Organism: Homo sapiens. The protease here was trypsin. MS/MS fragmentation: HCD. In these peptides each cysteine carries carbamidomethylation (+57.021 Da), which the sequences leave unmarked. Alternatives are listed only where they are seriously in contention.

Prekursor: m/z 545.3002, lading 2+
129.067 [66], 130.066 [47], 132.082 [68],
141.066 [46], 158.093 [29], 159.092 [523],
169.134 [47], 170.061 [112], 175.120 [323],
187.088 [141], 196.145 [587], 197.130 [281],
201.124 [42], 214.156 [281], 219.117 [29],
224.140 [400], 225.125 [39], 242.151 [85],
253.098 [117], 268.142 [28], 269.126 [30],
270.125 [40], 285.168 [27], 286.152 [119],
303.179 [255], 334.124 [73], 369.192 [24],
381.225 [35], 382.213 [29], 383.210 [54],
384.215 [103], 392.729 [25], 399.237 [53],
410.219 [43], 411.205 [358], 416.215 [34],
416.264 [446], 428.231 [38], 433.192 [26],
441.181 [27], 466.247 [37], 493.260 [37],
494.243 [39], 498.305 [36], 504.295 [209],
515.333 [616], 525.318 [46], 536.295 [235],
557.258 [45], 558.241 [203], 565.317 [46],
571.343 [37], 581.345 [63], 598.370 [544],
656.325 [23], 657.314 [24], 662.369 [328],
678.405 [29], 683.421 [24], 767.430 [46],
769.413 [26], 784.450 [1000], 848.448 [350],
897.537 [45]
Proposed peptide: QLWM[Oxidation]VLQR
Posterior probability: 99%
Mods: oxidation on M4; Chemical formula: C49H80N14O12S; Mass error: +5.3 ppm; Protein match: Exocyst complex component 3 (EXOC3, O60645); Position in protein: 190-197; Organism: Homo sapiens; Precursor neutral mass: 1088.586 Da; Order not shown by the fragments: Q1-L2
Assigned peaks: y1-NH3 158.093, W immonium 159.092, y1 175.120, a2 214.156, b2-H2O 224.140, b2-NH3 225.125, b2 242.151, y2-H2O 285.168, y2-NH3 286.152, y2 303.179, internal WM[Oxidation] 334.124, y3-NH3 399.237, b3-H2O 410.219, b3-NH3 411.205, y6-NH3++ 416.215, y3 416.264, b3 428.231, internal WM[Oxidation]V 433.192, y4-NH3 498.305, y4 515.333, prec-H2O++ 536.295, b4-H2O 557.258, b4-NH3 558.241, y5-CH4SO 598.370, b5-H2O 656.325, b5-NH3 657.314, y5 662.369, b6-H2O 769.413, y6-CH4SO 784.450, y6 848.448, y7-CH4SO 897.537